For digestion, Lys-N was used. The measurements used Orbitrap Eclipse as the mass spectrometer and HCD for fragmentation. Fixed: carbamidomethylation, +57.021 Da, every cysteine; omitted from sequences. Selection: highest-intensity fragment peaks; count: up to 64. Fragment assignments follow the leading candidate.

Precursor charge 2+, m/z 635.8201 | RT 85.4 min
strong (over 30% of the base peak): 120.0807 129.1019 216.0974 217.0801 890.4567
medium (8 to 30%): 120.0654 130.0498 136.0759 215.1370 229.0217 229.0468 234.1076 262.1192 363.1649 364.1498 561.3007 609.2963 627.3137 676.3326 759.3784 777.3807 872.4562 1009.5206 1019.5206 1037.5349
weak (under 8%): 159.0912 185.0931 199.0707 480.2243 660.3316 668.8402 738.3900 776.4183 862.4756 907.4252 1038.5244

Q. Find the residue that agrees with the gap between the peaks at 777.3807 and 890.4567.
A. With a residue mass of 113.0841, leucine or isoleucine (L/I) matches the gap of 113.0760.

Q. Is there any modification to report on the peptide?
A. No, nothing to report.

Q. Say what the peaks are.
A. y1 120.0654; y2 234.1076; b5 561.3007; b6 676.3326; b7 777.3807; b8 890.4567; b9 1037.5349; y2-H2O 216.0974; y2-NH3 217.0801; y3-H2O 363.1649; y3-NH3 364.1498; b7-H2O 759.3784; b8-H2O 872.4562; b9-H2O 1019.5206; prec-NH3 2+ 627.3137; internal-TL 215.1370; internal-FN 262.1192; imm F 120.0807

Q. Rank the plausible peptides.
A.
  KSTLMDTLFNT, probability 99%